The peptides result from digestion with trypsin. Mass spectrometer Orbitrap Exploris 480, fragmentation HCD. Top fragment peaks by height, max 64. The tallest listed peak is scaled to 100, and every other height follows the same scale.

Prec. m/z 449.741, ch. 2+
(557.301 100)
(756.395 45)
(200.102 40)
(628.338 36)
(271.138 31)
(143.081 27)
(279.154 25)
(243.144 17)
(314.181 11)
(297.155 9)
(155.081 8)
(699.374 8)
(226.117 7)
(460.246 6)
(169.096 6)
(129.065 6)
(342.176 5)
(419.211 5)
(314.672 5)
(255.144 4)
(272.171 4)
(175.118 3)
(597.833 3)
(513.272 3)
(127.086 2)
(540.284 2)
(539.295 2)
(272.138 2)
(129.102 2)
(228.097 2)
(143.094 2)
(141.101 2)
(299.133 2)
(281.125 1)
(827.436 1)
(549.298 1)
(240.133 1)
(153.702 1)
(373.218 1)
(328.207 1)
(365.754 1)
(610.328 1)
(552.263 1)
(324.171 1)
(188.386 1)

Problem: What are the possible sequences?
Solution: AAGAAPSTPR
Chance of being right: 99%

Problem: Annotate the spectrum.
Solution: y5 557.30, y8 756.40, b3 200.10, y6 628.34, b4 271.14, b2 143.08, y5 2+ 279.15, a4 243.14, a5 314.18, int GAAP 297.16, y7 699.37, y4 460.25, int AP 169.10, int AG 129.07, b5 342.18, y6 2+ 314.67, y2-NH3 255.14, y2 272.17, y1 175.12, y5-H2O 539.30, int AP-CO 141.10, y9 827.44, int AAP 240.13, y3 373.22, y6-H2O 610.33

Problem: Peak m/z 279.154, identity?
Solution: Assignment for m/z 279.154: y5 2+, i.e. the last 5 residues (PSTPR), charge 2+.